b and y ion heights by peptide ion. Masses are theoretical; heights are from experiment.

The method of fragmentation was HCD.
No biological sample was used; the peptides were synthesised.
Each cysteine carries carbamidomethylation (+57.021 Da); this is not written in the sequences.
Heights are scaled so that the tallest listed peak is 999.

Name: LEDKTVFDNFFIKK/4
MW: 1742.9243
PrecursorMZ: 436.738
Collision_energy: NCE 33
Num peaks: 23
147.113 500 y1
243.134 270 b2
268.184 100 y4^2
275.208 919 y2
341.718 120 y5^2
358.161 60 b3
388.292 559 y3
398.739 130 y6^2
474.737 40 b8^2
486.256 80 b4
529.787 240 y8^2
535.360 999 y4
579.321 40 y9^2
587.304 130 b5
605.293 30 b10^2
629.845 50 y10^2
682.429 370 y5
686.372 90 b6
796.472 240 y6
911.499 350 y7
948.467 110 b8
1058.567 140 y8
1062.510 40 b9

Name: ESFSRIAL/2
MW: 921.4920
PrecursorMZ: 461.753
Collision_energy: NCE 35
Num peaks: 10
132.102 538 y1
203.139 220 y2
217.082 66 b2
353.716 11 y6^2
472.324 198 y4
559.356 999 y5
607.283 121 b5
706.425 834 y6
720.367 55 b6
793.457 274 y7

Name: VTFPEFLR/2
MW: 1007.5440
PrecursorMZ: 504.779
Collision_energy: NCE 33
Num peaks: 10
175.119 60 y1
201.123 120 b2
288.203 20 y2
331.187 390 y5^2
404.721 90 y6^2
435.271 120 y3
564.314 130 y4
661.367 999 y5
808.435 430 y6
909.483 190 y7

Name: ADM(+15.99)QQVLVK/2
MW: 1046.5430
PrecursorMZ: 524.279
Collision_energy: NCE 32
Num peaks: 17
147.113 999 y1
187.071 210 b2
246.181 579 y2
334.107 230 b3
359.265 509 y3
431.247 440 y7^2
458.334 360 y4
462.165 90 b4
488.760 160 y8^2
586.392 390 y5
590.224 120 b5
689.292 140 b6
714.451 549 y6
802.376 90 b7
861.486 200 y7
901.445 30 b8
976.513 50 y8

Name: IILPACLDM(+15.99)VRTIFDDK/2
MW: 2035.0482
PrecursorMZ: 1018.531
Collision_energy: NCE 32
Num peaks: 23
147.113 110 y1
227.175 999 b2
262.140 320 y2
340.259 80 b3
377.167 100 y3
437.312 30 b4
524.235 130 y4
637.319 40 y5
668.380 20 b6
738.367 40 y6
764.860 50 y12^2
800.379 70 y13^2
848.905 889 y14^2
894.468 80 y7
905.447 330 y15^2
993.536 40 y8
1140.572 70 y9
1255.599 70 y10
1368.683 40 y11
1528.713 60 y12
1599.750 60 y13
1696.803 270 y14
1809.887 30 y15

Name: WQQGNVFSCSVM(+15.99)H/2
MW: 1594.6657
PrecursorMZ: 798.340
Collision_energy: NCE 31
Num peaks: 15
156.077 999 y1
303.112 120 y2
315.145 180 b2
402.181 30 y3
443.204 40 b3
489.213 60 y4
614.268 20 b5
649.243 50 y5
713.337 20 b6
736.275 130 y6
883.344 150 y7
982.412 30 y8
1096.455 30 y9
1153.476 70 y10
1281.535 30 y11

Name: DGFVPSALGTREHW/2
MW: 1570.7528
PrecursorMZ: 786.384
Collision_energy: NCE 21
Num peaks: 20
320.124 559 b3
342.156 40 y2
419.193 260 b4
471.199 10 y3
516.245 20 b5
577.291 999 y10^2
626.825 170 y11^2
674.314 30 b7
684.339 270 b13^2
700.359 30 y12^2
728.347 20 y5
728.870 260 y13^2
785.369 130 y6
787.398 60 b8
898.453 60 y7
969.490 30 y8
1056.522 30 y9
1153.575 569 y10
1230.611 20 b12
1252.643 10 y11